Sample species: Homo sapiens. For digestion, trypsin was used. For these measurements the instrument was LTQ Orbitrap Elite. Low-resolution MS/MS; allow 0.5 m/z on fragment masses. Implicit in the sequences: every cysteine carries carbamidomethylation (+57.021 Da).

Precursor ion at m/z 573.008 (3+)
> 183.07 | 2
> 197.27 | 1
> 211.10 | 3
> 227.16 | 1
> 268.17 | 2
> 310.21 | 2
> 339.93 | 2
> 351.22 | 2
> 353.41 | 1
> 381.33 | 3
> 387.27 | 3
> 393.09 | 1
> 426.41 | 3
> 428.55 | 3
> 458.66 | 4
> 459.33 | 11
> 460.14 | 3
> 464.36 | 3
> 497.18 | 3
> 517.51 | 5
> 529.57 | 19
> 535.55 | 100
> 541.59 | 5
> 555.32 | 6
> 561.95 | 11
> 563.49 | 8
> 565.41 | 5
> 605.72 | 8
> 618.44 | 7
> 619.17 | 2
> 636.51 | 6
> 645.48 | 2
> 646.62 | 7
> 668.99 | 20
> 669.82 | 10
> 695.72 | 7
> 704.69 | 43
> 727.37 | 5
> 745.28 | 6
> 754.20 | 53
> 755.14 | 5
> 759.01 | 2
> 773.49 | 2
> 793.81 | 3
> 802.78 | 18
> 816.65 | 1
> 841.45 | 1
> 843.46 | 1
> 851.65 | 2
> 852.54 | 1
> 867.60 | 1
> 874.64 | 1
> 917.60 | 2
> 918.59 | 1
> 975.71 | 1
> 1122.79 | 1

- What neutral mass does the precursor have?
  With 1.00728 as the proton mass, (m/z − 1.00728) × 3 = 1716.002 Da.

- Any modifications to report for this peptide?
  Yes, modified as follows: a heavy SILAC label on R16.

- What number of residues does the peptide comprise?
  A total of 16 residues.

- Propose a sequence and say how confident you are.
  LPVATIFTTHATLLGR(+6)
Assignment confidence: near certain
Could also be: nothing close

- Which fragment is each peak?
  m/z 211.10: b2
m/z 381.33: b4
m/z 387.27: y7++
m/z 529.57: y15-H2O+++
m/z 535.55: y15+++
m/z 541.59: b10++
m/z 561.95: y10++
m/z 565.41: y5
m/z 636.51: y6
m/z 668.99: y12++
m/z 704.69: y13++
m/z 754.20: y14++
m/z 802.78: y15++